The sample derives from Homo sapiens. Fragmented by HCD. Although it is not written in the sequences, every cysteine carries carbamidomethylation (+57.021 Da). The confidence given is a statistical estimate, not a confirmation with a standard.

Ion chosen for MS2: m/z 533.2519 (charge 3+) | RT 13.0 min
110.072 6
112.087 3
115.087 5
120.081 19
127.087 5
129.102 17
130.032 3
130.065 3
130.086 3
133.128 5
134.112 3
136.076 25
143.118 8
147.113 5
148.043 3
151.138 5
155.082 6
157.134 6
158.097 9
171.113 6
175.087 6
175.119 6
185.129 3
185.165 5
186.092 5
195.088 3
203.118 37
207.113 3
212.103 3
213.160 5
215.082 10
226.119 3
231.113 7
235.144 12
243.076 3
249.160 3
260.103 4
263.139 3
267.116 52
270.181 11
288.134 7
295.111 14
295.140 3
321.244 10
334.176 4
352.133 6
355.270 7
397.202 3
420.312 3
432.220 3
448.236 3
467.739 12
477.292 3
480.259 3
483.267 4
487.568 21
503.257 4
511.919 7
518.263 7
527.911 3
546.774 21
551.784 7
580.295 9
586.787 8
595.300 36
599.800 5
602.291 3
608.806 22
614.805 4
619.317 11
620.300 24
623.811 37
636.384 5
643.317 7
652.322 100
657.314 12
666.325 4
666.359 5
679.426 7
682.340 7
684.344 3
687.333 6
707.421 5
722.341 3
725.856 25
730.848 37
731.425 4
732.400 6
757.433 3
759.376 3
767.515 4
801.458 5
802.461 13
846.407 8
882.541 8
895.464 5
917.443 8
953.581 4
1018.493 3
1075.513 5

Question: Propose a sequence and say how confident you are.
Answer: {"M(+15.99)FGGPGTASRPSSSRS": "99%"}

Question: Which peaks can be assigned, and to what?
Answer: y6 at 620.300, y8^2 at 432.220, y9^2 at 467.739, y10^2 at 518.263, y11^2 at 546.774, y12^2 at 595.300, y13^2 at 623.811, y14^2 at 652.322, y15^2 at 725.856, b2 at 295.111, b3 at 352.133, y6-H2O at 602.291, y7-NH3 at 759.376, y8-NH3 at 846.407, y9-NH3 at 917.443, y10-NH3 at 1018.493, y12-NH3^2 at 586.787, y13-H2O^2 at 614.805, y14-H2O^2 at 643.317, b2-CH4SO at 231.113, b3-CH4SO at 288.134, a2 at 267.116, precursor-CH4SO^3 at 511.919, int GP-CO at 127.087, int GP at 155.082, int GGP at 212.103, Imm-R-NH3 at 112.087, Imm-F at 120.081

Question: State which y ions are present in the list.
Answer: y6, y8, y9, y10, y11, y12, y13, y14 and y15.

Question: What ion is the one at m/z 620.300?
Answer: The ion at m/z 620.300 is y6, corresponding to the last 6 residues (PSSSRS), charge 1+.

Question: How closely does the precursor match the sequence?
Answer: A theoretical m/z of 533.2511 puts the error at +1.5 ppm.

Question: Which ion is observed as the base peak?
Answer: That peak, m/z 652.322, is y14^2: the last 14 residues (GGPGTASRPSSSRS), charge 2+.